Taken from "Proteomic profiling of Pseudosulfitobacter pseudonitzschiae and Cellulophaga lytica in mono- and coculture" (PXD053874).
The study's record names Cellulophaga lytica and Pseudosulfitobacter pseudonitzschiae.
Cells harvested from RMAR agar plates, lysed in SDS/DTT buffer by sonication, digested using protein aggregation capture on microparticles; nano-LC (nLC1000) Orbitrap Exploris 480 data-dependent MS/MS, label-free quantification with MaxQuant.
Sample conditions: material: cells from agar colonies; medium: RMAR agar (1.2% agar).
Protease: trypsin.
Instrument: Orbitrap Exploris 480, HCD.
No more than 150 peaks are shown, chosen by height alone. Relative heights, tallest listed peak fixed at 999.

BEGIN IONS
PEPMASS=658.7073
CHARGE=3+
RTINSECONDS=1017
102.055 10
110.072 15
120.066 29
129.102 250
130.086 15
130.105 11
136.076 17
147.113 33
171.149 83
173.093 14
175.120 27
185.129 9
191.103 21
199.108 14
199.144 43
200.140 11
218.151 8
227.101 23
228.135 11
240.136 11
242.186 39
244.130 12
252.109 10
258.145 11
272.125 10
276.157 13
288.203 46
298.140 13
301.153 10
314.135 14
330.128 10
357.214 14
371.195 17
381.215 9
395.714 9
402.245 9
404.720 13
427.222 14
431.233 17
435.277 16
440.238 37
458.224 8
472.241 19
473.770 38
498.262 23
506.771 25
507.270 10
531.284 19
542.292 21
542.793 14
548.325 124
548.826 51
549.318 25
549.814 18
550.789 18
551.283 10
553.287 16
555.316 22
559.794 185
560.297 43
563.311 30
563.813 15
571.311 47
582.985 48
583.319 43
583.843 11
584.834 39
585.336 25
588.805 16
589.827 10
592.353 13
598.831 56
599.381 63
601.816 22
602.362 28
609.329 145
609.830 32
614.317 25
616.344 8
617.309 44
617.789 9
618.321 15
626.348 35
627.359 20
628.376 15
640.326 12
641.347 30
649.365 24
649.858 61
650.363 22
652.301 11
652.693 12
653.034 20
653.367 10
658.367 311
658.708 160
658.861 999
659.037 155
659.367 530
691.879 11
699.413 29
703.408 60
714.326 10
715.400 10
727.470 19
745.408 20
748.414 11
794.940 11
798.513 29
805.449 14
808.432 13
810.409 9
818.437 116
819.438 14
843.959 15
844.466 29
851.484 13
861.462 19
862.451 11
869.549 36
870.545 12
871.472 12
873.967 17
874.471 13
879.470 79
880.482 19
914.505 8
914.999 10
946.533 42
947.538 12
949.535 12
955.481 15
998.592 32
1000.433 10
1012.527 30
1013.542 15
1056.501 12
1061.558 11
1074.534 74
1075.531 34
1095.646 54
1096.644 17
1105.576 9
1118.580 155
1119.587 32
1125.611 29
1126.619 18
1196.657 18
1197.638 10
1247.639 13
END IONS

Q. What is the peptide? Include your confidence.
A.
* KVHNIESAPEAAKPLLEK (99%)

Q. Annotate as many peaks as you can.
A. 102.06: Imm-E; 110.07: Imm-H; 129.10: y1-H2O; 130.09: y1-NH3; 130.11: y1-H2O isotope; 147.11: y1; 240.14: b4++; 258.15: y2-H2O; 272.13: int EAA; 276.16: y2; 298.14: int APE; 395.71: b7-H2O++; 404.72: b7++; 431.23: b8-H2O++; 435.28: y8++; 440.24: b8++; 548.33: y10++; 548.83: y10++ isotope; 553.29: b10++; 582.99: y16+++; 583.32: y16+++ isotope; 583.84: y11++; 588.81: b11++; 592.35: b5; 599.38: y5; 627.36: y12++; 652.69: p-H2O+++; 653.03: p-NH3+++; 653.37: p-NH3+++ isotope; 658.71: p+++; 659.04: p+++ isotope; 691.88: y13++; 727.47: y6; 748.41: y14++; 798.51: y7; 805.45: y15++; 808.43: b7; 861.46: b8-H2O; 862.45: b8-NH3; 869.55: y8; 870.55: y8 isotope; 873.97: y16++; 874.47: y16++ isotope; 879.47: b8; 914.51: b17++; 915.00: b17++ isotope; 998.59: y9; 1095.65: y10; 1096.64: y10 isotope; 1105.58: b10; 1247.64: b12